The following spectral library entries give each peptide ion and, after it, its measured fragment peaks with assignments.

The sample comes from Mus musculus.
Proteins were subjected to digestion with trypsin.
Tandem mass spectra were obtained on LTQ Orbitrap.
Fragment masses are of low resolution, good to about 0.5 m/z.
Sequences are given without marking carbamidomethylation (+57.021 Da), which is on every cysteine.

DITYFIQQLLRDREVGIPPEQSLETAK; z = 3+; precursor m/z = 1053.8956
- (827.43 12) [y(15)++]
- (828.25 10)
- (864.57 5)
- (896.50 6) [b(14)++]
- (897.28 6)
- (946.11 5) [b(15)++]
- (974.45 10) [b(16)++]
- (975.44 14)
- (978.05 5)
- (1009.53 7) [b(8)]
- (1013.82 6)
- (1015.99 19)
- (1017.11 22)
- (1017.74 15)
- (1018.51 11)
- (1019.29 5)
- (1021.26 5)
- (1022.72 7)
- (1023.69 5)
- (1024.54 4)
- (1026.84 6)
- (1027.75 6)
- (1029.73 5)
- (1031.17 70) [b(17)++]
- (1031.83 100)
- (1033.03 21)
- (1034.39 6)
- (1035.27 5)
- (1036.32 6)
- (1038.40 6)
- (1039.47 8)
- (1040.39 6)
- (1041.18 6)
- (1042.59 14)
- (1043.93 7)
- (1080.37 5)
- (1081.49 7)
- (1099.55 28) [y(10)]
- (1100.62 19) [y(10) M+1]
- (1101.62 5)
- (1192.92 12) [b(20)++]
- (1193.63 13)
- (1256.98 11) [b(21)++]
- (1257.67 4)
- (1291.51 8)
- (1292.70 6)
- (1300.73 6)
- (1335.07 7)
- (1356.93 7)
- (1357.83 7)
- (1412.98 6)
- (1421.34 14) [b(24)++]
- (1422.13 26)
- (1423.18 7)
- (1463.24 6)
- (1472.16 7)
- (1485.36 6)
- (1493.45 4)
- (1494.19 5)
- (1506.65 11) [b(12)]
- (1507.75 31) [b(26)++]
- (1508.67 8)
- (1509.74 4)
- (1517.33 10)
Probability: 99%